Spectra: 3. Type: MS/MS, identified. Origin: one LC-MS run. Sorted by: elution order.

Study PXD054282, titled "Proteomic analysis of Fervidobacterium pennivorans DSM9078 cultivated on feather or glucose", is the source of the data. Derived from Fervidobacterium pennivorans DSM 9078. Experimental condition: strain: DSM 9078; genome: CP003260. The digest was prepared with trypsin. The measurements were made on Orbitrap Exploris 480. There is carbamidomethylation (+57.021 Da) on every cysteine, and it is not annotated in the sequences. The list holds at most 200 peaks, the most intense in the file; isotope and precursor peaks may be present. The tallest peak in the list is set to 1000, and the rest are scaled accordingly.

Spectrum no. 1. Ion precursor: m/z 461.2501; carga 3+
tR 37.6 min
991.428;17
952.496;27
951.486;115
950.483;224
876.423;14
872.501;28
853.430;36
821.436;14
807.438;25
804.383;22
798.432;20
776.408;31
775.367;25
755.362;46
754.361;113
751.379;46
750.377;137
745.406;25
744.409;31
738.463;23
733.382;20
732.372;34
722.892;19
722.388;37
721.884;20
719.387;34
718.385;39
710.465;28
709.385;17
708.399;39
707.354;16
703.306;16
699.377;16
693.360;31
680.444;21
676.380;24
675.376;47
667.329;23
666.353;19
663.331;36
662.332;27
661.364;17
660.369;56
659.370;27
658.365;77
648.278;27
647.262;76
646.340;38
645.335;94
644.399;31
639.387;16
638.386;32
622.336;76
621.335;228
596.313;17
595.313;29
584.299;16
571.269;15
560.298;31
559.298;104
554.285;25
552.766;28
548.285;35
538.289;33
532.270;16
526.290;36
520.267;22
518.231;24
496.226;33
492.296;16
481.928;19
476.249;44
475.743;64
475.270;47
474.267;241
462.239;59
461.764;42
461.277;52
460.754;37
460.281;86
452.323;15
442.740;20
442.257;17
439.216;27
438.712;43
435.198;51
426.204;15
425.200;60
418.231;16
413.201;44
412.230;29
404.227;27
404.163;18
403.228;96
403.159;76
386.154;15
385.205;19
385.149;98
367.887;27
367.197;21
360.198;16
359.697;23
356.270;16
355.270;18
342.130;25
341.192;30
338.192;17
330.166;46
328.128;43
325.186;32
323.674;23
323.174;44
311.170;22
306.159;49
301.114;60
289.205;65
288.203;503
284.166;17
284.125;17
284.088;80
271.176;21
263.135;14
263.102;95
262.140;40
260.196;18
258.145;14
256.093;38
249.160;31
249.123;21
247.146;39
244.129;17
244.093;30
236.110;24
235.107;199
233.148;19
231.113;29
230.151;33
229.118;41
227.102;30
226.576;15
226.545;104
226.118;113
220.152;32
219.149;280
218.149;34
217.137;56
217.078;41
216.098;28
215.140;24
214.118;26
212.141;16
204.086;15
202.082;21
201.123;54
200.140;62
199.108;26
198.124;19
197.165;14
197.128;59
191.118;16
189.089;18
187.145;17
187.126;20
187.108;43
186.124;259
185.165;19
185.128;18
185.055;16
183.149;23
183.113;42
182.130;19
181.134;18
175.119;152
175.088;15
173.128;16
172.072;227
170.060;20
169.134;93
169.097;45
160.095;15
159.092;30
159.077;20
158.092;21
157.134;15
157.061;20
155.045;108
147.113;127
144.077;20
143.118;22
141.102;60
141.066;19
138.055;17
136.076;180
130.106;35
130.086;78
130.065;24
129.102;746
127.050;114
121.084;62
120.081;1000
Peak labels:
m/z 120.08: immonium F
m/z 121.08: immonium F 13C
m/z 129.10: y(1)-18
m/z 130.09: y(1)-17
m/z 130.11: y(1)-18 13C
m/z 136.08: immonium Y
m/z 147.11: y(1)
m/z 219.15: a(2)
m/z 220.15: a(2) 13C
m/z 244.13: y(2)-18
m/z 247.15: b(2)
m/z 262.14: y(2)
m/z 330.17: int SEI
m/z 360.20: y(9)(3+)
m/z 412.23: y(11)(3+)
m/z 413.20: int PVSE
m/z 425.20: y(3)
m/z 426.20: y(3) 13C
m/z 475.74: y(8)(2+)
m/z 476.25: y(8)(2+) 13C
m/z 526.29: int PVSEI
m/z 538.29: y(4)
m/z 559.30: y(10)-18(2+)
m/z 667.33: y(5)
m/z 754.36: y(6)
m/z 755.36: y(6) 13C
m/z 853.43: y(7)
m/z 950.48: y(8)
m/z 951.49: y(8) 13C
m/z 952.50: y(8) 13C2
Best hit: FVGKPVSEIYDK 99%
Modified residues: none
Formula: C65H100N14O19
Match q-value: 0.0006
Order not fixed by the main ion series: none

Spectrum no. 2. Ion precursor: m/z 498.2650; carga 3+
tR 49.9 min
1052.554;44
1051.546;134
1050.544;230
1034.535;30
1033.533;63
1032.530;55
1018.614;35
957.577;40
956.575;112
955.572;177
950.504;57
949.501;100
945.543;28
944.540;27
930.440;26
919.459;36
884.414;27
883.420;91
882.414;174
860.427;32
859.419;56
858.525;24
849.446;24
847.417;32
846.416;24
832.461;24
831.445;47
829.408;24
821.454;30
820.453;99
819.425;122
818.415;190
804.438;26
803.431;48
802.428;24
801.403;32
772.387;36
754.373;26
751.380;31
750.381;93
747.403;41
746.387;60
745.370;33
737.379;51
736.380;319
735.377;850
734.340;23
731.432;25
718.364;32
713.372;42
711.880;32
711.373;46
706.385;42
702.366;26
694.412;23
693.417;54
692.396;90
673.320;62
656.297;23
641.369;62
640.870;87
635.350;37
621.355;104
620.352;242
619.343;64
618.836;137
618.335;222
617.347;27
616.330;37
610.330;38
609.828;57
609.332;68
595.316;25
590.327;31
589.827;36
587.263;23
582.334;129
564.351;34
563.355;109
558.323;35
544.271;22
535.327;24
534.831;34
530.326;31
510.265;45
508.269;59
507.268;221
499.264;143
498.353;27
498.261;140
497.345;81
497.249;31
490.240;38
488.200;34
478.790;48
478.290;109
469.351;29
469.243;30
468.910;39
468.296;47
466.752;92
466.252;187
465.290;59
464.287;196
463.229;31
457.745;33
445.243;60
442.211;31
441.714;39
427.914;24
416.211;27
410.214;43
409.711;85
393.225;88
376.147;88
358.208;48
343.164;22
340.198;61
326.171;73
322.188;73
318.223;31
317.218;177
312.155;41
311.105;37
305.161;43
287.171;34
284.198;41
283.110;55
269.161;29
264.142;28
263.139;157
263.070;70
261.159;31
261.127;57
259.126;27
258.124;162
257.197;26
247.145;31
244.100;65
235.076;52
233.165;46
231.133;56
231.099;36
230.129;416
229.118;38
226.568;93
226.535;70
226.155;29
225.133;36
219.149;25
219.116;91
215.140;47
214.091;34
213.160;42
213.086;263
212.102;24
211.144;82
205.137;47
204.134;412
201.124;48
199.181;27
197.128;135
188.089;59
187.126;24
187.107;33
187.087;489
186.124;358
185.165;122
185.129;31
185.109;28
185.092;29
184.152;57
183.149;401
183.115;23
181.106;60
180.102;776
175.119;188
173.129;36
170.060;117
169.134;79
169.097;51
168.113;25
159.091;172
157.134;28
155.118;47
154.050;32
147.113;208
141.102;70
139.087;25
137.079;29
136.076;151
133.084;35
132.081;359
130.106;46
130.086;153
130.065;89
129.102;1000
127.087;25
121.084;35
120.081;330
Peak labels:
m/z 120.08: immonium F
m/z 121.08: immonium F 13C
m/z 129.10: y(1)-18
m/z 130.09: y(1)-17
m/z 130.11: y(1)-18 13C
m/z 147.11: y(1)
m/z 159.09: immonium W
m/z 186.12: y(2)-18
m/z 187.11: y(2)-17
m/z 187.13: y(2)-18 13C
m/z 204.13: y(2)
m/z 205.14: y(2) 13C
m/z 230.13: a(2)
m/z 231.13: a(2) 13C
m/z 258.12: b(2)
m/z 259.13: b(2) 13C
m/z 269.16: int GKT-18
m/z 287.17: int GKT
m/z 317.22: y(3)
m/z 318.22: y(3) 13C
m/z 416.21: int GKTE
m/z 464.29: y(4)
m/z 465.29: y(4) 13C
m/z 466.25: y(8)-18(2+)
m/z 466.75: y(8)-18(2+) 13C
m/z 488.20: int TEQE
m/z 498.26: prec(3+)
m/z 563.36: y(5)
m/z 589.83: y(10)(2+)
m/z 590.33: y(10)(2+) 13C
m/z 609.33: y(11)-18(2+)
m/z 609.83: y(11)-18(2+) 13C
m/z 610.33: y(11)-18(2+) 13C2
m/z 618.34: y(11)(2+)
m/z 618.84: y(11)(2+) 13C
m/z 619.34: y(11)(2+) 13C2
m/z 656.30: b(6)-17
m/z 692.40: y(6)
m/z 702.37: y(12)-18(2+)
m/z 711.37: y(12)(2+)
m/z 711.88: y(12)(2+) 13C
m/z 803.43: y(7)-17
m/z 804.44: y(7)-17 13C
m/z 820.45: y(7)
m/z 821.45: y(7) 13C
m/z 930.44: b(8)
m/z 949.50: y(8)
m/z 950.50: y(8) 13C
m/z 1032.53: y(9)-18
m/z 1033.53: y(9)-18 13C
m/z 1034.54: y(9)-18 13C2
m/z 1050.54: y(9)
m/z 1051.55: y(9) 13C
m/z 1052.55: y(9) 13C2
Best hit: AWGKTEQEVFLGK 99%
Modified residues: none
Formula: C69H105N17O20
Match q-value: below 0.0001
Order not fixed by the main ion series: none

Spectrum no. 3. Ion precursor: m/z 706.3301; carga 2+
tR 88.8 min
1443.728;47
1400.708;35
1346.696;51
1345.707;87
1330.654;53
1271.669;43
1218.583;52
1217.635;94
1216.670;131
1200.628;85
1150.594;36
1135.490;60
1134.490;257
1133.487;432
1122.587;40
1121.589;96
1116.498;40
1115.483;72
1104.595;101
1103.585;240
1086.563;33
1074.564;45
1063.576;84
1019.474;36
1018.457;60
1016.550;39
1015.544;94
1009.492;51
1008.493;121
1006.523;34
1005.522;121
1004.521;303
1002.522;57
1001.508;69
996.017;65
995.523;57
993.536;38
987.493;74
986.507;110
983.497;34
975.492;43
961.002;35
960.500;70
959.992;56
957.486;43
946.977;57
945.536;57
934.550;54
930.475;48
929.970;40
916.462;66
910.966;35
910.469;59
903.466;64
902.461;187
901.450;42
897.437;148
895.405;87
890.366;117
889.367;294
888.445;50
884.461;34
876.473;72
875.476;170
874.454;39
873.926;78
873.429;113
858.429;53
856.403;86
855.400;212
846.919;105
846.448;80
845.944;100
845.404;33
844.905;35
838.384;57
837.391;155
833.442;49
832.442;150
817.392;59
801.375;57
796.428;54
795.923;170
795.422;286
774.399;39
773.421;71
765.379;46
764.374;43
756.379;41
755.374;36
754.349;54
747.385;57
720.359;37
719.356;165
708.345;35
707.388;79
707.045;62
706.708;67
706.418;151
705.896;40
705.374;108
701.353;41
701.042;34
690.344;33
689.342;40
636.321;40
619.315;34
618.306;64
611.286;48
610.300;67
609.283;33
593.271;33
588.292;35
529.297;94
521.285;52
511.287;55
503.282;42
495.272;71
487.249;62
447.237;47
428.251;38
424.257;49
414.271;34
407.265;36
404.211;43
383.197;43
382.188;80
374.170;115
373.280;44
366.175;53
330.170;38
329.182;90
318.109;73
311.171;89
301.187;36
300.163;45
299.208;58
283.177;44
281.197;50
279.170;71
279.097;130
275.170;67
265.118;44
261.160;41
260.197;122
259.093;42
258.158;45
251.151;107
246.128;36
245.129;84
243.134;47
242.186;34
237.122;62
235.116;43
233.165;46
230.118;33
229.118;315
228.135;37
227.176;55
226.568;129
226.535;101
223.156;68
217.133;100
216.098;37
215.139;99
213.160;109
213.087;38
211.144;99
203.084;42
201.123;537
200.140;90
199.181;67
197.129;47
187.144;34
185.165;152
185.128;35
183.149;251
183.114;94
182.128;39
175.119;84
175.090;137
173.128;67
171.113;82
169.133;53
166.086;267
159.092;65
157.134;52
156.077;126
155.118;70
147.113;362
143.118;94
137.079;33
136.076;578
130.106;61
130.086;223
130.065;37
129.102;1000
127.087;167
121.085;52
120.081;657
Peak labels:
m/z 120.08: immonium F
m/z 121.09: immonium F 13C
m/z 136.08: immonium Y
m/z 137.08: immonium Y 13C
m/z 166.09: y(1)
m/z 217.13: a(2)
m/z 245.13: b(2)
m/z 261.16: y(2)-18
m/z 279.17: y(2)
m/z 366.18: int HID
m/z 382.19: b(3)
m/z 495.27: b(4)
m/z 610.30: b(5)
m/z 754.35: b(7)
m/z 837.39: b(8)-18
m/z 855.40: b(8)
m/z 856.40: b(8) 13C
m/z 1018.46: b(9)
m/z 1115.48: b(10)-18
m/z 1133.49: b(10)
m/z 1134.49: b(10) 13C
m/z 1135.49: b(10) 13C2
Best hit: FPHIDSGTYDIF 99%
Modified residues: none
Formula: C67H90N14O20
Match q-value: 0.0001
Order not fixed by the main ion series: F1-P2, S6-G7